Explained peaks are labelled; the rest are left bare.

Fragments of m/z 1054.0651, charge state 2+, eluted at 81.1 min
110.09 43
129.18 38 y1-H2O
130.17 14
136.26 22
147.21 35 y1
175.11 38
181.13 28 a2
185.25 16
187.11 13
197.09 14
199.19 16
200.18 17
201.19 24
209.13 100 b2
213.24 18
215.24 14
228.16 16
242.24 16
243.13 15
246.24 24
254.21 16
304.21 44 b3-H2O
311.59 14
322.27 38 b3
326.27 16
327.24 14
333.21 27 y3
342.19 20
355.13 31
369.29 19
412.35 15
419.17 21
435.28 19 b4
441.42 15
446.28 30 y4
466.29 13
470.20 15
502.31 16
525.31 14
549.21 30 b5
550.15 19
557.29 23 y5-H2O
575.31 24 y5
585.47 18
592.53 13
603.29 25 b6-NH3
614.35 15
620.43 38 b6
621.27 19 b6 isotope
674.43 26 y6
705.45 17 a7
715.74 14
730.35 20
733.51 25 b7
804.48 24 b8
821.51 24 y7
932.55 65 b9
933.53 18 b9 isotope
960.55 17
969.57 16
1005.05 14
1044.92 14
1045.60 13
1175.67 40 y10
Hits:
1. HALLNAIAQPEQFVEIGEK: confident, 99%
Chemical formula: C95H151N25O29
Precursor error: +2.2 ppm
Backbone bonds with an ion: 14 of 18
Stretches of unproven order: H1-A2, P10-Q12, G17-E18

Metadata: Source organism: Salmonella phage SPN3US. Sample conditions: material: cells; medium: M9CA medium with glucose. The proteins underwent trypsin digestion. Data acquired on Orbitrap Fusion Lumos. Fragments were measured at unit resolution, so match them within 0.5 m/z.